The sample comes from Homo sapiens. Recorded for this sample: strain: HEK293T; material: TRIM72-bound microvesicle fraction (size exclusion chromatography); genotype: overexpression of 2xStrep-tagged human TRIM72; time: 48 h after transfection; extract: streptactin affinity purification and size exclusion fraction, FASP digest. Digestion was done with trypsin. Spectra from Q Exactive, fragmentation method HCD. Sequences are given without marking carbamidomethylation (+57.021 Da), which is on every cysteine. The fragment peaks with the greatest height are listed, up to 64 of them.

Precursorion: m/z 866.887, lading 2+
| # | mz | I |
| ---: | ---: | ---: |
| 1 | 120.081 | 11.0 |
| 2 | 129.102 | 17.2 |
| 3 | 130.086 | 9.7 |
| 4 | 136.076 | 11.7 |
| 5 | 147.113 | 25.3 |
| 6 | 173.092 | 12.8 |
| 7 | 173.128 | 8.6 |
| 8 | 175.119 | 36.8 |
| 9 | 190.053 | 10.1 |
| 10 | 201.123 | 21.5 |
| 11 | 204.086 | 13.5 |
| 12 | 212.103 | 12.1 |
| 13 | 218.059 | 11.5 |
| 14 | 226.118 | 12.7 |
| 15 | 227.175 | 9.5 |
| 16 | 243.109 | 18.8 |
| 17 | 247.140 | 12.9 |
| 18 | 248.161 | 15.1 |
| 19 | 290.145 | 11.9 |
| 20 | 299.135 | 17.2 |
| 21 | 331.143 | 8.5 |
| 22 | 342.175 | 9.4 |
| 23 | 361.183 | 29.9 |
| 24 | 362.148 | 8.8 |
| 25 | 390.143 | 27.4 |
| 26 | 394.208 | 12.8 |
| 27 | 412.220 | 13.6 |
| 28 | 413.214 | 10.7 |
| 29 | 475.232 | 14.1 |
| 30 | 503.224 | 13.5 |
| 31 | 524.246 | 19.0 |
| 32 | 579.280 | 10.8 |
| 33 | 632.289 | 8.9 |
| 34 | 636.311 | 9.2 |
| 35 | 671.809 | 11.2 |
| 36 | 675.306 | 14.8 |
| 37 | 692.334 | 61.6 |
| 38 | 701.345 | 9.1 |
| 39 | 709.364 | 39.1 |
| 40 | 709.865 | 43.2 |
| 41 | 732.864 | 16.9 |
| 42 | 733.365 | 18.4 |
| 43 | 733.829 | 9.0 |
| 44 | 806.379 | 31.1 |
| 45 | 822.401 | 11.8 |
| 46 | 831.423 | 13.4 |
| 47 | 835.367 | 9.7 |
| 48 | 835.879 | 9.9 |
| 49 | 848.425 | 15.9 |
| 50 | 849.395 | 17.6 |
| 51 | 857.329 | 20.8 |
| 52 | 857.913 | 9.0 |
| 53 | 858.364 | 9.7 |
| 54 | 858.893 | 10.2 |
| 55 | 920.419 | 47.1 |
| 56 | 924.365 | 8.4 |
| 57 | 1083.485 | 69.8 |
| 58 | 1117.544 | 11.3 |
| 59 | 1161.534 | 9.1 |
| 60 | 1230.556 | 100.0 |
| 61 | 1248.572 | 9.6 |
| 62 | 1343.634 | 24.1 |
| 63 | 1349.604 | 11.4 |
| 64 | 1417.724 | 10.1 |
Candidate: ATGCIFYNNPAYADR [0.99]
Bonds covered: 11 of 14
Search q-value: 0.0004
Neutral mass: 1731.759 Da
Order not fixed by the main ion series: A1-T2, G3-C4, P10-A11
What each peak is:
  120.081 F immonium
  136.076 Y immonium
  173.092 b2
  175.119 y1
  212.103 b3-18
  218.059 GC internal
  290.145 y2
  331.143 GCI internal
  361.183 y3
  362.148 a4
  390.143 b4
  475.232 a5
  503.224 b5
  524.246 y4
  632.289 b6-18
  675.306 y6-17
  692.334 y6
  806.379 y7
  920.419 y8
  1083.485 y9
  1230.556 y10
  1343.634 y11